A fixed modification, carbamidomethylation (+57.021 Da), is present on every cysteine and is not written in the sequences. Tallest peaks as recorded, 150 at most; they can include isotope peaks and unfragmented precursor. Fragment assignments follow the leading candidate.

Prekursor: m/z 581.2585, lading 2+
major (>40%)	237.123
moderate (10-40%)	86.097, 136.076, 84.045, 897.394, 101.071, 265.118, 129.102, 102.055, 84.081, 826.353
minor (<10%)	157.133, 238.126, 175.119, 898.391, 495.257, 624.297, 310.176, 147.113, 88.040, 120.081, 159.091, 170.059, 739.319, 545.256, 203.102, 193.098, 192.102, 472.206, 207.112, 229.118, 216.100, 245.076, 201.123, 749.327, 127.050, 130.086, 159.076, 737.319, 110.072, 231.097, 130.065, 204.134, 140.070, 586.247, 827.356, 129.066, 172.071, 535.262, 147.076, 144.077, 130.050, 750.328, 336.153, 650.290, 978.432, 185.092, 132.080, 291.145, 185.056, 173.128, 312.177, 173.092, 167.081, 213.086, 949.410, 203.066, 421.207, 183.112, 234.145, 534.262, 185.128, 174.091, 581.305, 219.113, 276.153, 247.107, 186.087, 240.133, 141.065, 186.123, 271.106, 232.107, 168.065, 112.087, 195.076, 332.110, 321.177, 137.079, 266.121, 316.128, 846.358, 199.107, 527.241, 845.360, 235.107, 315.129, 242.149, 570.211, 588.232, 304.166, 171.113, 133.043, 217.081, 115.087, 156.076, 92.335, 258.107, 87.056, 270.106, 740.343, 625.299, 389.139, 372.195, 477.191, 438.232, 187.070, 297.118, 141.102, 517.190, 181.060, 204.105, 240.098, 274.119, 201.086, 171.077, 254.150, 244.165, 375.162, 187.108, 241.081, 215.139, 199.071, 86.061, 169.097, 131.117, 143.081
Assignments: y(1) (147.113) | y(2) (310.176) | y(3) (438.232) | y(4) (495.257) | y(5) (624.297) | y(6) (739.319) | y(7) (826.353) | y(8) (897.394) | b(2) (265.118) | b(3) (336.153) | y(1)-H2O (129.102) | y(1)-NH3 (130.086) | y(3)-NH3 (421.207) | b(2)-H2O (247.107) | a(2) (237.123) | int. AS-H2O (141.065) | int. AS (159.076) | int. SD-H2O (185.056) | int. GQ (186.087) | int. EG (187.070) | int. SD (203.066) | int. YA-CO (207.112) | int. DE-CO (217.081) | int. YA (235.107) | int. DE (245.076) | int. EGQ-H2O (297.118) | int. EGQ (315.129) | int. SDE (332.110) | Imm-E-H2O (84.045) | Imm-K-NH3 (84.081) | Imm-D (88.040) | Imm-Q (101.071) | Imm-E (102.055) | Imm-Y (136.076) | Imm-Y isotope (137.079) | a(2) isotope (238.126) | b(2) isotope (266.121) | y(5) isotope (625.299) | y(7) isotope (827.356) | y(8) isotope (898.391)
Rank 1: TYASDEGQYK 99%
Modified residues: none | Mass error: +3.3 ppm | Protein match: Titin isoform X1 (ttn.1, A0AC58GHJ4) | Position in protein: 1935-1944

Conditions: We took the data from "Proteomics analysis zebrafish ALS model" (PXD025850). Sample species: Danio rerio. Conditions of this sample: material: whole larvae; time: 6 days post fertilization. Peptides were produced with trypsin as the protease. Measurements were performed with Q Exactive as the instrument.